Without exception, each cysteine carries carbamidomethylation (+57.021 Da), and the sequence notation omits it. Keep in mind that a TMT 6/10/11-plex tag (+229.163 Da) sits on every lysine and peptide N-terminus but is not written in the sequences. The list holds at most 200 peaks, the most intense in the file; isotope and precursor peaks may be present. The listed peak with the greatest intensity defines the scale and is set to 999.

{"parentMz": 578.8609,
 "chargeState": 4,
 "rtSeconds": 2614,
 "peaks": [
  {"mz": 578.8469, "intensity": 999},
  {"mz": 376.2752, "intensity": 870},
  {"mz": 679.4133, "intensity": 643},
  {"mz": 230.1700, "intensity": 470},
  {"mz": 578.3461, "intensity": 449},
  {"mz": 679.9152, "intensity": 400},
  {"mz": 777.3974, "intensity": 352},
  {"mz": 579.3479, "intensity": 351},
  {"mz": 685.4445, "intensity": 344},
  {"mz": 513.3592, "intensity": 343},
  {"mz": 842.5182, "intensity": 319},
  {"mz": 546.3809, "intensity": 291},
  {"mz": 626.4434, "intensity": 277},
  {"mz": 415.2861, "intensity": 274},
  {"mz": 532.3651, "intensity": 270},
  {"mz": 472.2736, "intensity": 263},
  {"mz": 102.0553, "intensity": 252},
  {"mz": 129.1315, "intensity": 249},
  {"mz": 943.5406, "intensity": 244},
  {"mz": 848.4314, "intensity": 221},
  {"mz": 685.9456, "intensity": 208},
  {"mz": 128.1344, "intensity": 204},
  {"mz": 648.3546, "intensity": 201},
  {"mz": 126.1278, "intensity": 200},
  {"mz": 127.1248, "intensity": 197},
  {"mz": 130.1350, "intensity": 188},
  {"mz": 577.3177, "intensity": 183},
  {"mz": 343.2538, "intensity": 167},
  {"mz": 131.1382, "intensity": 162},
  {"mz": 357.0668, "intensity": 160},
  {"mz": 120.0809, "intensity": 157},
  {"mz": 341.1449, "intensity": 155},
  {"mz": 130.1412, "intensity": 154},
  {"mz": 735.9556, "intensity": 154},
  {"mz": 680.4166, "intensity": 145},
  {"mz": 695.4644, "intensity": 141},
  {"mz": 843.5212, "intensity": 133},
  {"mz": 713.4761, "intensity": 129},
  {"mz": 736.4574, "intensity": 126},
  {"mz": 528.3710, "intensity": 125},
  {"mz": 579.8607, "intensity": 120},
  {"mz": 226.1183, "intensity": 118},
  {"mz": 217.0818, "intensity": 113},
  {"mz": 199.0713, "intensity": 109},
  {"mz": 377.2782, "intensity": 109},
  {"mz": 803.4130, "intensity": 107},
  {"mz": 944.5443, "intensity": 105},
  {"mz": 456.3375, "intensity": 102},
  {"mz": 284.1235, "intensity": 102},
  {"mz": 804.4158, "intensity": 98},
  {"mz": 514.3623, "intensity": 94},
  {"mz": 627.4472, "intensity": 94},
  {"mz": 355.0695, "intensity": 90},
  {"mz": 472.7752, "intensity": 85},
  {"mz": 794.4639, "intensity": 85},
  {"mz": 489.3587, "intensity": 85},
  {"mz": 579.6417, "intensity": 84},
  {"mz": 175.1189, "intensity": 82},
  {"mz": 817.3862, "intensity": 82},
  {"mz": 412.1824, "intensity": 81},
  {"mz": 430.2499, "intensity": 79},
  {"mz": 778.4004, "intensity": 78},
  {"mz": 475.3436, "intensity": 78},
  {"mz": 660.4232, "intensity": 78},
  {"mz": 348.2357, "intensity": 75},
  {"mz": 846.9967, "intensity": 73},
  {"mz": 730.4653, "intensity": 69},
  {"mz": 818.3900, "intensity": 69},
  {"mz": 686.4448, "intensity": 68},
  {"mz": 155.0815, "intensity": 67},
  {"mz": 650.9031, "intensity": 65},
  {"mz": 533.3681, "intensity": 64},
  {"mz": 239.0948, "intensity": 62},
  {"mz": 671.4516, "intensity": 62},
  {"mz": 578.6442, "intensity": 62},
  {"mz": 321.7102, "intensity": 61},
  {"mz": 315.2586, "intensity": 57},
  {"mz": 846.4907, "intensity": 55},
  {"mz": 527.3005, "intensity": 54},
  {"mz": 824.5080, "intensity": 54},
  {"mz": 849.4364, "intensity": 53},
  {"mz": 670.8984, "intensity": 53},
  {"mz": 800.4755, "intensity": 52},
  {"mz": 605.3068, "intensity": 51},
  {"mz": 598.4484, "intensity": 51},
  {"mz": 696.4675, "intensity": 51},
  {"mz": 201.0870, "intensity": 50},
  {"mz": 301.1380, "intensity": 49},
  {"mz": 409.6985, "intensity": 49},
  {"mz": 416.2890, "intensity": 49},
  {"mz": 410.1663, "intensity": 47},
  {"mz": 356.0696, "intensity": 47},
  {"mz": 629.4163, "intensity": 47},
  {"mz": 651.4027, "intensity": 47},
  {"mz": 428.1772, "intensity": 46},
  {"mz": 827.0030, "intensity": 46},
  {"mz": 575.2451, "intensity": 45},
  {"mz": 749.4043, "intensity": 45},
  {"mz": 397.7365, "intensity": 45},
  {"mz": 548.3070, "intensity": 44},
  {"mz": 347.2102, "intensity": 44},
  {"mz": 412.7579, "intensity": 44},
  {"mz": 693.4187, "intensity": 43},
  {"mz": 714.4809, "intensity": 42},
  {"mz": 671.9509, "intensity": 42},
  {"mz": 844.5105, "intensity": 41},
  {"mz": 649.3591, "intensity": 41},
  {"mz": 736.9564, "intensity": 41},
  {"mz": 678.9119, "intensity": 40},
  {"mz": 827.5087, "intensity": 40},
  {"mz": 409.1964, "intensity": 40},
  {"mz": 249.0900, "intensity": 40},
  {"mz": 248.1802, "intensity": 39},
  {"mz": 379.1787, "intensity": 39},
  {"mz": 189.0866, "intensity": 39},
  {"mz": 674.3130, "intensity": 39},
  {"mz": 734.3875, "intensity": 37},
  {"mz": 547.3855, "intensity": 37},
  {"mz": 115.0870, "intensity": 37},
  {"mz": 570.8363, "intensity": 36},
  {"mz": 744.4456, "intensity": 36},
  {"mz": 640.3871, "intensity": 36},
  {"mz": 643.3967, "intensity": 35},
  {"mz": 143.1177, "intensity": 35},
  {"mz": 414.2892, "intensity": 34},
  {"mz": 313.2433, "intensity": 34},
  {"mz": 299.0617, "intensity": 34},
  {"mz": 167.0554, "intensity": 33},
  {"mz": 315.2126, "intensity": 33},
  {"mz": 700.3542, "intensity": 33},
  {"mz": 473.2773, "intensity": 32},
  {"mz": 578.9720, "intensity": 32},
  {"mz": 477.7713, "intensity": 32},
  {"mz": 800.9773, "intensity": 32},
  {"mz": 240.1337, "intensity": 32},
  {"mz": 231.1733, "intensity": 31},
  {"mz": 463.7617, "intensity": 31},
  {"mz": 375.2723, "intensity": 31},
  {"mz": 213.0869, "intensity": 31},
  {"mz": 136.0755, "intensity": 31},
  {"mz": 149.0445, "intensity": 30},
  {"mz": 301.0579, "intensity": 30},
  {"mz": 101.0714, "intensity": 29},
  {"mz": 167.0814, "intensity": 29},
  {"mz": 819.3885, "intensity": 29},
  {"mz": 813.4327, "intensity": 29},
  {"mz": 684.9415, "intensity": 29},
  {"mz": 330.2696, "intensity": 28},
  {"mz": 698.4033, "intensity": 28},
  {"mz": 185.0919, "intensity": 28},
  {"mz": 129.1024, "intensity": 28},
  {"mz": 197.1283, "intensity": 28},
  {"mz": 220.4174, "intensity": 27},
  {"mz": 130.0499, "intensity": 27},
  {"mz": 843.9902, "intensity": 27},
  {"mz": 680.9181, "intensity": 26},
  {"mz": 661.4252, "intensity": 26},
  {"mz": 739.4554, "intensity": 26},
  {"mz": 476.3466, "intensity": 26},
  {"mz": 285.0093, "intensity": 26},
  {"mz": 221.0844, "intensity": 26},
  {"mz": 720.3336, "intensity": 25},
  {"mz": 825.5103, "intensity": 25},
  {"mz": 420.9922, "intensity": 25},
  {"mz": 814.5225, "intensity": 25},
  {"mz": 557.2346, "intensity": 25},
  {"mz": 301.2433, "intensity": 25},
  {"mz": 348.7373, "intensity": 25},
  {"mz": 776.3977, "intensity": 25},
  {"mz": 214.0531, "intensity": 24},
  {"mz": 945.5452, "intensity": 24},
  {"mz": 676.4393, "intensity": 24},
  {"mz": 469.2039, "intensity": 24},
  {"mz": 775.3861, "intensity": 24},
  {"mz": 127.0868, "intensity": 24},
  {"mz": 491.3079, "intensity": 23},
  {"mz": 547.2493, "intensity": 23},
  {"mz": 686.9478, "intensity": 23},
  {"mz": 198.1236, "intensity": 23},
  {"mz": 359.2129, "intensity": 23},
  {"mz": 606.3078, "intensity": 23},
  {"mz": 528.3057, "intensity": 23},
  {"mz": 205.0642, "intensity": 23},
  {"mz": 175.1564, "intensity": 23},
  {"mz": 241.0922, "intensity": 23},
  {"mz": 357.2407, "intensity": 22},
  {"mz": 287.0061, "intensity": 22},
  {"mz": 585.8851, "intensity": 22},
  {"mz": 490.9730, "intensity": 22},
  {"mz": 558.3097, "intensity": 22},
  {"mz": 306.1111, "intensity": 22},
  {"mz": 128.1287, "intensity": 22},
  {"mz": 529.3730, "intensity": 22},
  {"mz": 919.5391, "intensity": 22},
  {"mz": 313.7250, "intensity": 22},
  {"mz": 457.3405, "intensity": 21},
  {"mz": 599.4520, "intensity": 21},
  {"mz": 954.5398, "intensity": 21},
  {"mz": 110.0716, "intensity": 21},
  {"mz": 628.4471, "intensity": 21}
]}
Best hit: LLGISEIGKPGEQGVK (99%)
Chemical formula: C96[13C]12H185N22[15N]3O29 | Intensity explained: 57% | Backbone bonds with an ion: 14 of 15 | Neutral mass: 2311.414 Da | Residues the ladder does not order: G11-E12
Peak labels: {"376.2752": "y1", "679.4133": "y9^2", "230.1700": "tag ion", "679.9152": "y9^2 M+1", "685.4445": "b9^2", "513.3592": "b3", "842.5182": "b6", "626.4434": "b4", "415.2861": "int GK", "532.3651": "y3", "472.2736": "y7^2", "102.0553": "imm. E", "129.1315": "tag reporter", "943.5406": "y7", "685.9456": "b9^2 M+1", "128.1344": "tag reporter", "126.1278": "tag reporter", "127.1248": "tag reporter", "130.1350": "tag reporter", "343.2538": "b1", "131.1382": "tag reporter", "130.1412": "tag reporter", "735.9556": "y10^2", "680.4166": "y9^2 M+2", "695.4644": "b5-18", "843.5212": "b6 M+1", "713.4761": "b5", "736.4574": "y10^2 M+1", "528.3710": "int IGK", "217.0818": "int SE", "199.0713": "int SE-18", "377.2782": "y1 M+1", "944.5443": "y7 M+1", "456.3375": "b2", "284.1235": "int PGE", "514.3623": "b3 M+1", "627.4472": "b4 M+1", "472.7752": "y7^2 M+1", "412.1824": "int PGEQ", "475.3436": "y2", "660.4232": "y4", "686.4448": "b9^2 M+2", "155.0815": "int PG", "650.9031": "y8^2", "533.3681": "y3 M+1", "315.2586": "a1", "846.4907": "y6", "824.5080": "b6-18", "670.8984": "y9-17^2", "800.4755": "y11^2", "598.4484": "a4", "696.4675": "b5-18 M+1", "416.2890": "int GK M+1", "651.4027": "y8^2 M+1", "827.0030": "b12^2", "714.4809": "b5 M+1", "736.9564": "y10^2 M+2", "827.5087": "b12^2 M+1", "189.0866": "int SE-28", "643.3967": "y4-17", "473.2773": "y7^2 M+2", "800.9773": "y11^2 M+1", "231.1733": "tag ion M+1", "463.7617": "y7-17^2", "101.0714": "imm. Q", "843.9902": "y12^2", "680.9181": "y9^2 M+3", "661.4252": "y4 M+1", "476.3466": "y2 M+1", "825.5103": "b6-18 M+1", "814.5225": "a6", "945.5452": "y7 M+2", "676.4393": "b9-18^2", "469.2039": "int PGEQG", "127.0868": "int PG-28", "491.3079": "y10^3 M+1", "686.9478": "b9^2 M+3", "490.9730": "y10^3", "128.1287": "tag reporter", "529.3730": "int IGK M+1", "919.5391": "b14^2", "457.3405": "b2 M+1", "599.4520": "a4 M+1", "628.4471": "b4 M+2"}
Probable second peptide in the scan: EAFAEAPQDSFVTM(+15.99)GIK [z=4] - b2 430.2499, y2 489.3587, y3 546.3809, b3 577.3177, b4 648.3546, y4 693.4187, b5 777.3974, y5 794.4639, b6 848.4314

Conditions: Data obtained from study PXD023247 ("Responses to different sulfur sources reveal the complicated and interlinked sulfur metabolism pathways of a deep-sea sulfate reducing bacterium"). The sample comes from Oceanidesulfovibrio marinus. Conditions of this sample: run type: fraction series; strain: CS1; material: cells. Digestion of the proteins employed trypsin. Precursors were fragmented using HCD; instrument: Q Exactive Plus.